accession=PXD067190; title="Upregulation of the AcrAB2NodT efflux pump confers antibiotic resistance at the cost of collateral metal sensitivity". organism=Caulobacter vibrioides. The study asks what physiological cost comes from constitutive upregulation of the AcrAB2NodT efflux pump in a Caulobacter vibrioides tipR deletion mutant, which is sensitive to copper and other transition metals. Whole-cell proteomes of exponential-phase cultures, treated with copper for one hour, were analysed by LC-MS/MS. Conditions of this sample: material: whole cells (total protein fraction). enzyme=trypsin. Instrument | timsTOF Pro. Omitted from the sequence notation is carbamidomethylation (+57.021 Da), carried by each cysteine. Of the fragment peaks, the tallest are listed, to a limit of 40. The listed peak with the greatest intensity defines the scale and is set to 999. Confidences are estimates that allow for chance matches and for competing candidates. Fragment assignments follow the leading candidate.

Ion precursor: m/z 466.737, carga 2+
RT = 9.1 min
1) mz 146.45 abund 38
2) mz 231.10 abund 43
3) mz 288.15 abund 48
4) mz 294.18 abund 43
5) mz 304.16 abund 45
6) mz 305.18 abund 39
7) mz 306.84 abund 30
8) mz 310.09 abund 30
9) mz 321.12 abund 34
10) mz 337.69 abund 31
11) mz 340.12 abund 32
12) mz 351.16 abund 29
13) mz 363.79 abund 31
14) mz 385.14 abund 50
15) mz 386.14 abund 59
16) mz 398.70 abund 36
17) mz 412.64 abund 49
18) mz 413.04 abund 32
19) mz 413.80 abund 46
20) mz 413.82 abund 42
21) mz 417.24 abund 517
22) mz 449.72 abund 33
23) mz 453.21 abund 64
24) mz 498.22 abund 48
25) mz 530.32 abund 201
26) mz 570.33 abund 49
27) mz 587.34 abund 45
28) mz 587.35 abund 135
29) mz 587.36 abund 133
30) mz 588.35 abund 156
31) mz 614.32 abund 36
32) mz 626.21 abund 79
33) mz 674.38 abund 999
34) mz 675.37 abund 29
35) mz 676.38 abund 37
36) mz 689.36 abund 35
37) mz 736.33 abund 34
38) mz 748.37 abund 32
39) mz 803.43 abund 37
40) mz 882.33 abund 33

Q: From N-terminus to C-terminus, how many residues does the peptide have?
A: Number of residues: 8.

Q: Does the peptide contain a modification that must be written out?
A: No, nothing to report.

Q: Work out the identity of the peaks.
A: 304.16 y2, 417.24 y3, 530.32 y4, 587.35 y5, 294.18 y5^2+, 674.38 y6, 337.69 y6^2+, 803.43 y7, 570.33 y5-17, 385.14 b4-18, 498.22 b5-18, 231.10 a2

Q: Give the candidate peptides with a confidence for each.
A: EESGIIER (confident)